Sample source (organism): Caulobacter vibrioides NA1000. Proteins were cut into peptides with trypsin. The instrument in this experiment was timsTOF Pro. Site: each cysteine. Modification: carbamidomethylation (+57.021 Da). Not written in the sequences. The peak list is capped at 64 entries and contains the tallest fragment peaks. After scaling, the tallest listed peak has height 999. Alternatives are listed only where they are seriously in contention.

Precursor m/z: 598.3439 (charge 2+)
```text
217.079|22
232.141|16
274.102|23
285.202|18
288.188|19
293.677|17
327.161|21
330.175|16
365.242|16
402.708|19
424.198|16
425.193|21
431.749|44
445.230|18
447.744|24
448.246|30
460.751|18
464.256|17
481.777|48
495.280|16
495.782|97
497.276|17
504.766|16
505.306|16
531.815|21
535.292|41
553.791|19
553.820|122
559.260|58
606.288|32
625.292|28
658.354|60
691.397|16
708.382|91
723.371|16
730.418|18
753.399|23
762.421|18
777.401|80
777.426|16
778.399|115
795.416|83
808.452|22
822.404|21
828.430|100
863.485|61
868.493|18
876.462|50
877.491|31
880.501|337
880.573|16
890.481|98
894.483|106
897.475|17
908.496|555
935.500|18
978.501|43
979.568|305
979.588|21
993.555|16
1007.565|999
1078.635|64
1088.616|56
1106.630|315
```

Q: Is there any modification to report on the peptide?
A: Nope.

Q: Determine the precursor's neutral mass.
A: M = (m/z − 1.00728) × 2 = 1194.673 Da.

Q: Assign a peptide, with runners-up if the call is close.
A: KRPYYSIVVA
Estimated confidence: near certain, 99%

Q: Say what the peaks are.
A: 288.188 (y3) | 285.202 (b2) | 708.382 (b5) | 795.416 (b6) | 908.496 (b7) | 1007.565 (b8) | 1106.630 (b9) | 553.820 (b9++) | 777.401 (b6-H2O) | 890.481 (b7-H2O) | 495.280 (b8-H2O++) | 1088.616 (b9-H2O) | 880.501 (a7) | 979.568 (a8) | 1078.635 (a9) | 723.371 (internal PYYSIV)

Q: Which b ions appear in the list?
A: b2, b5, b6, b7, b8 and b9.

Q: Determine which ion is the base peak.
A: mz=1007.565; ion=b8; description=the first 8 residues (KRPYYSIV), charge 1+